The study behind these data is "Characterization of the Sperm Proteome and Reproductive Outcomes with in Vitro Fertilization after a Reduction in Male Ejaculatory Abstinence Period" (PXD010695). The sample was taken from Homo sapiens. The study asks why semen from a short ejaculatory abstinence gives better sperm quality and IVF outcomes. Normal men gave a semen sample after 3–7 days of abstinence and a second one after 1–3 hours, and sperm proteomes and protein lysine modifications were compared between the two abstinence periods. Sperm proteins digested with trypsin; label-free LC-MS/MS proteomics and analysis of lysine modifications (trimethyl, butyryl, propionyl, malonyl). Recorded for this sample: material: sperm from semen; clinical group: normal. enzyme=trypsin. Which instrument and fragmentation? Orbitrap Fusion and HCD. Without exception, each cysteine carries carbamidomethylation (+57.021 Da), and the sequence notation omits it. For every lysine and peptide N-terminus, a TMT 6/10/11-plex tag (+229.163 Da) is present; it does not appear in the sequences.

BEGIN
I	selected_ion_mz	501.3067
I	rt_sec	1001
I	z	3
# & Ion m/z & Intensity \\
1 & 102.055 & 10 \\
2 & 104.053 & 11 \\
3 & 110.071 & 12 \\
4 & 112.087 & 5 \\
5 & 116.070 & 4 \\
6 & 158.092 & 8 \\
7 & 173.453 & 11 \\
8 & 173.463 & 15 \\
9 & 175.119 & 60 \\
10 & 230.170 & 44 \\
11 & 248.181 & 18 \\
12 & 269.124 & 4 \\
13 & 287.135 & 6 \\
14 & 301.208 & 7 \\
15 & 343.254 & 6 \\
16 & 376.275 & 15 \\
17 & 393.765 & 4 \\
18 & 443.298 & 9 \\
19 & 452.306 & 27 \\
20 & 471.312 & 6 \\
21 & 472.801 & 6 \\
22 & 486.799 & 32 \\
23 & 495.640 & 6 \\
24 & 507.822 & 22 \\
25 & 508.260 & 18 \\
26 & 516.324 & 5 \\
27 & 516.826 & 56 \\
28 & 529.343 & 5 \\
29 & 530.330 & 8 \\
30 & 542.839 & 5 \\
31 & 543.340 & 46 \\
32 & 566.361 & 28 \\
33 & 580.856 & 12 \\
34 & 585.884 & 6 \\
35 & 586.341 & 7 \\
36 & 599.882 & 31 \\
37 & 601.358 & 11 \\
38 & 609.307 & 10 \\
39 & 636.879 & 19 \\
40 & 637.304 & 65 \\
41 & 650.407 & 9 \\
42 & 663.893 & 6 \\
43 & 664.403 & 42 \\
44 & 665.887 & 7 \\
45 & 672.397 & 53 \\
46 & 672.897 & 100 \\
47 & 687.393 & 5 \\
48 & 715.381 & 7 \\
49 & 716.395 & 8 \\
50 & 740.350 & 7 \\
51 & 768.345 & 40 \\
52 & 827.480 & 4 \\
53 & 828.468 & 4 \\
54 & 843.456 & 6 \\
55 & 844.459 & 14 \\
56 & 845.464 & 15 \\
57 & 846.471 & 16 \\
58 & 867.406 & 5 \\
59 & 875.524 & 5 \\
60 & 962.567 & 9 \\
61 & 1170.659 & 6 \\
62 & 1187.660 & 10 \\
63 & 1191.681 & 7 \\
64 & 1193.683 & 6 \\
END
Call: AQKGELLER - 98%
PTMs: only the fixed ones
Molecular formula: C60[13C]8H118N16[15N]2O19
Precursor mass error: -3.1 ppm
Matched intensity: 30%
Bonds covered: 6 of 8
Source protein: Centromere/kinetochore protein zw10 homolog (ZW10, O43264)
Residues: 595-603
Precursor neutral mass: 1500.898 Da
Identified fragments:
102.055: imm(E)
112.087: imm(R-NH3)
158.092: y(1)-NH3
175.119: y(1)
230.170: cleaved tag
287.135: y(2)-NH3
301.208: b(1)
393.765: b(3)++
486.799: b(5)++
530.330: y(4)
543.340: b(6)++
599.882: b(7)++
601.358: y(8)++
664.403: b(8)++
716.395: y(6)